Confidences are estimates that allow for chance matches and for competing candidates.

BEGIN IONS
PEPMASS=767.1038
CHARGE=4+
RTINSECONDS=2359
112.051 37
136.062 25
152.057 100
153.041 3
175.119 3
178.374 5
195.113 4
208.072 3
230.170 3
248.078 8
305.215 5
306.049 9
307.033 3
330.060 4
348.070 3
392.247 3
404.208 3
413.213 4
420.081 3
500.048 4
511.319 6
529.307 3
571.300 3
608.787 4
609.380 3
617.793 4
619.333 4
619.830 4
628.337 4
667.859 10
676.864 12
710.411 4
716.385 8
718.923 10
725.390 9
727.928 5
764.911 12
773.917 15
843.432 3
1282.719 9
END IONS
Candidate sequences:
* [TMTpro]-SHSGTS[Phospho]PDNT[Phospho]APPPPPPRPQPSHSR, 0.25
* [TMTpro]-SHS[Phospho]GTSPDNT[Phospho]APPPPPPRPQPSHSR, 0.20
* [TMTpro]-SHS[Phospho]GTS[Phospho]PDNTAPPPPPPRPQPSHSR, 0.15
* [TMTpro]-SHSGTS[Phospho]PDNTAPPPPPPRPQPS[Phospho]HSR, 0.05
Positional isomers that this scan does not fully resolve.
Measured neutral mass: 3064.386 Da
Annotation, taking the likeliest candidate:
mz,ion
773.917,y14 2+
676.864,y12 2+
764.911,y14-H2O 2+
667.859,y12-H2O 2+
725.390,y13 2+
716.385,y13-H2O 2+
305.215,tag ion
619.830,y11-NH3 2+
619.333,y11-H2O 2+
628.337,y11 2+
529.307,b2
392.247,b1
843.432,b6-H3PO4
175.119,y1
571.300,y10-NH3 2+

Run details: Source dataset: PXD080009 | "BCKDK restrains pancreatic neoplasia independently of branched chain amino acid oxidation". The sample originates from Mus musculus. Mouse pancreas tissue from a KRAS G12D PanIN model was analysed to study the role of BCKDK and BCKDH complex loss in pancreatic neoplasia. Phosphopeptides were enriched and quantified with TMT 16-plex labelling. Conditions of this sample: material: pancreas tissue; extract: phosphopeptide enrichment (Fe-NTA). Protease used: trypsin. Precursors were fragmented using HCD; instrument: Orbitrap Fusion Lumos.